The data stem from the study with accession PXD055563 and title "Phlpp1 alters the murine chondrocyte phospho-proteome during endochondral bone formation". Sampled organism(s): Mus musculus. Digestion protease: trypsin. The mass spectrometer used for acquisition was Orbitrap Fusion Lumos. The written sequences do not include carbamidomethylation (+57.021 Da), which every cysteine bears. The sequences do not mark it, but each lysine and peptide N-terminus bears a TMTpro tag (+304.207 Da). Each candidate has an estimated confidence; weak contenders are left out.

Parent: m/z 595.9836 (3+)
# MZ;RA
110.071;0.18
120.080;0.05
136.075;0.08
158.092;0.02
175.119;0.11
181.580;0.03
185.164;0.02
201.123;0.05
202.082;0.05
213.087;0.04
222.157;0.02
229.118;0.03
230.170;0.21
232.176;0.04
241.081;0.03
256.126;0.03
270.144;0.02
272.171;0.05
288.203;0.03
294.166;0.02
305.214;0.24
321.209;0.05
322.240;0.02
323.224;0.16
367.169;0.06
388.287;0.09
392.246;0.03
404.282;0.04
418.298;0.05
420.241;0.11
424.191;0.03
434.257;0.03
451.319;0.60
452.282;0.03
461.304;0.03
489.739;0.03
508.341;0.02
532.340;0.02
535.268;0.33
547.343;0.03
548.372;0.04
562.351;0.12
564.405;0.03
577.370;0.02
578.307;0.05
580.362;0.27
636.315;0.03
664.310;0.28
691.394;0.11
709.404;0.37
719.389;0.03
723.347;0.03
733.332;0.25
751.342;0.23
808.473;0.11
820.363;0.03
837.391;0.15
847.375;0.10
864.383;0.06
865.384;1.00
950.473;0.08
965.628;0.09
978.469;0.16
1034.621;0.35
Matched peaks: 451.319 [y1]; 580.362 [y2]; 709.404 [y3]; 808.473 [y4]; 420.241 [b1]; 535.268 [b2]; 664.310 [b3]; 751.342 [b4]; 865.384 [b5]; 978.469 [b6]; 562.351 [y2-H2O]; 691.394 [y3-H2O]; 452.282 [y5-H2O 2+]; 733.332 [b4-H2O]; 847.375 [b5-H2O]; 392.246 [a1]; 636.315 [a3]; 723.347 [a4]; 837.391 [a5]; 950.473 [a6]; 201.123 [int(VE-CO)]; 202.082 [int(SN)]; 229.118 [int(VE)]; 305.214 [tag ion]
Leading candidate: DDESNLVEEK
Probability: 0.99
Next best: none in contention
Mods: only the fixed ones
Theoretical neutral mass: 1784.9289 Da
Error: +0.0 ppm
Matched intensity: 67%
Backbone bonds with an ion: 9 of 9
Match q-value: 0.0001
Organism: Mus musculus
Residues the ladder does not order: none